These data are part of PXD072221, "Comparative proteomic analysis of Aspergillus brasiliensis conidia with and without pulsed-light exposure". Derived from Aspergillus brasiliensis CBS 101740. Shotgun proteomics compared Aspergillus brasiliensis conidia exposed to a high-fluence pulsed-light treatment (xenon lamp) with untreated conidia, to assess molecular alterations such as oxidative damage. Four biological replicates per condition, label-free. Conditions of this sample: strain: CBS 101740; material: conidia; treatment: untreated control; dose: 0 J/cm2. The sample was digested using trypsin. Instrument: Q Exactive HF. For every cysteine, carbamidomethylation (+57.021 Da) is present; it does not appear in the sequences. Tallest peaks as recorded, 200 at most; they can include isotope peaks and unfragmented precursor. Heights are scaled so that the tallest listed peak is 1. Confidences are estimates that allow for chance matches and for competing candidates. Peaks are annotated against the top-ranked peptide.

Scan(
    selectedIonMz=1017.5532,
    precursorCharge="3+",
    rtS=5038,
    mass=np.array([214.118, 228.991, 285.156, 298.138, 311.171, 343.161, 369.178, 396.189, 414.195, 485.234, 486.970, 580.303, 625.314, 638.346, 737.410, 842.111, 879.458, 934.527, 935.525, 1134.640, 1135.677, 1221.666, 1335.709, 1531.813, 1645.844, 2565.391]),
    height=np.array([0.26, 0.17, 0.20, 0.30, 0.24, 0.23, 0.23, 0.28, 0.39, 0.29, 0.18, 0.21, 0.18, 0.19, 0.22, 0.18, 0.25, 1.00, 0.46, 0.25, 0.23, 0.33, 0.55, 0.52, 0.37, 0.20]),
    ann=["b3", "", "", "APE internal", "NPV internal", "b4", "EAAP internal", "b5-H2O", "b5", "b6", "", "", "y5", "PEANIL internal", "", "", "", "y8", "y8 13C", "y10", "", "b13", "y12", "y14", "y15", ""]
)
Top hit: AAAEAAPEANILVIANPVNSTVPIVSEVYK 90%
Mods: none; Chemical formula: C137H224N34O44; Matched intensity: 77%; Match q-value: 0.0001; Protein: Malate dehydrogenase (ASPBRDRAFT_29325, A0A1L9ULA4); Position in protein: 127-156; Protein's organism: Aspergillus brasiliensis; Neutral mass: 3049.638 Da; Residues whose order the peaks leave open: P7-V13, I14-A15, P17-V18, N19-S20, T21-V22, P23-V25, S26-K30